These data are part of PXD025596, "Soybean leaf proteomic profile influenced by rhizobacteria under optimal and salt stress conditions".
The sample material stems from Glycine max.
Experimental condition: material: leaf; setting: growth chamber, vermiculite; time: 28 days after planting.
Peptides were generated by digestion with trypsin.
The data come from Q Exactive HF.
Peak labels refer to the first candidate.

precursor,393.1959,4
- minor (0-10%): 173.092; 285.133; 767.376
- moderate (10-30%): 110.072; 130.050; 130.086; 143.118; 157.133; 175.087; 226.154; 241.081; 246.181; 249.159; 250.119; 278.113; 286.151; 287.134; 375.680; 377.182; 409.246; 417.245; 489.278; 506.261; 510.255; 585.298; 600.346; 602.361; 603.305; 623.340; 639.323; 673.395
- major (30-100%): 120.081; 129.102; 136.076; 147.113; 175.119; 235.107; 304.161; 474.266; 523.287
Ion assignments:
* 304.16 = y(2)
* 120.08 = F immonium
* 175.12 = y(1)
* 474.27 = y(4)
* 110.07 = H immonium
* 417.25 = y(3)
* 375.68 = b(6)-NH3 2+
* 286.15 = y(2)-H2O
* 585.30 = y(5)-H2O
* 603.31 = y(5)
* 226.15 = b(2)
* 287.13 = y(2)-NH3
* 639.32 = b(5)
* 767.38 = b(6)
Ranked matches:
1. KPHFEQAEEGLER - almost certain, 99%
Theoretical neutral mass: 1568.7583 Da
Mass error: -2.4 ppm
Explained intensity: 36%
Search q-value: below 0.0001